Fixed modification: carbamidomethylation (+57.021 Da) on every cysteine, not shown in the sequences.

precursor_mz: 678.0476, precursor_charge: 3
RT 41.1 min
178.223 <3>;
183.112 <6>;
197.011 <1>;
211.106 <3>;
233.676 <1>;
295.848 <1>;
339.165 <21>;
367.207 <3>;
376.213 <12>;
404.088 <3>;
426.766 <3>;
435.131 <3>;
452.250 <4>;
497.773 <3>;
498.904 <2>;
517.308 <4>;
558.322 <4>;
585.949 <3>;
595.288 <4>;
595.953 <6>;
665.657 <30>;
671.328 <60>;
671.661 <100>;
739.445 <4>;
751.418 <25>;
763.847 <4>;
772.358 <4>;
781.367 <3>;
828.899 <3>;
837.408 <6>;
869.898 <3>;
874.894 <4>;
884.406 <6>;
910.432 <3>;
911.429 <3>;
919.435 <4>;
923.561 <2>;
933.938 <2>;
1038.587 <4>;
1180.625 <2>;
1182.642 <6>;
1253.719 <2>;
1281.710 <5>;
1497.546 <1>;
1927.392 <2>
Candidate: LRVEQLLADSGVPHTIQR [90%]
Mods: none
Calculated monoisotopic mass: 2031.1225 Da
Mass error: -0.8 ppm
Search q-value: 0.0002
Precursor neutral mass: 2031.121 Da
Fragment assignments:
178.223 <3> = ?;
183.112 <6> = ?;
197.011 <1> = ?;
211.106 <3> = ?;
233.676 <1> = ?;
295.848 <1> = ?;
339.165 <21> = ?;
367.207 <3> = y6-H2O++;
376.213 <12> = y6++;
404.088 <3> = ?;
426.766 <3> = b7++;
435.131 <3> = ?;
452.250 <4> = ?;
497.773 <3> = y9++;
498.904 <2> = ?;
517.308 <4> = y4;
558.322 <4> = ?;
585.949 <3> = ?;
595.288 <4> = ?;
595.953 <6> = ?;
665.657 <30> = ?;
671.328 <60> = ?;
671.661 <100> = ?;
739.445 <4> = b6;
751.418 <25> = y6;
763.847 <4> = ?;
772.358 <4> = ?;
781.367 <3> = ?;
828.899 <3> = ?;
837.408 <6> = ?;
869.898 <3> = ?;
874.894 <4> = ?;
884.406 <6> = ?;
910.432 <3> = ?;
911.429 <3> = ?;
919.435 <4> = ?;
923.561 <2> = b8;
933.938 <2> = ?;
1038.587 <4> = b9;
1180.625 <2> = ?;
1182.642 <6> = b11;
1253.719 <2> = a12;
1281.710 <5> = b12;
1497.546 <1> = ?;
1927.392 <2> = ?

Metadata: The sample comes from Mycolicibacterium smegmatis. Cleaved with trypsin. Precursors were fragmented using HCD; instrument: Orbitrap Fusion Lumos.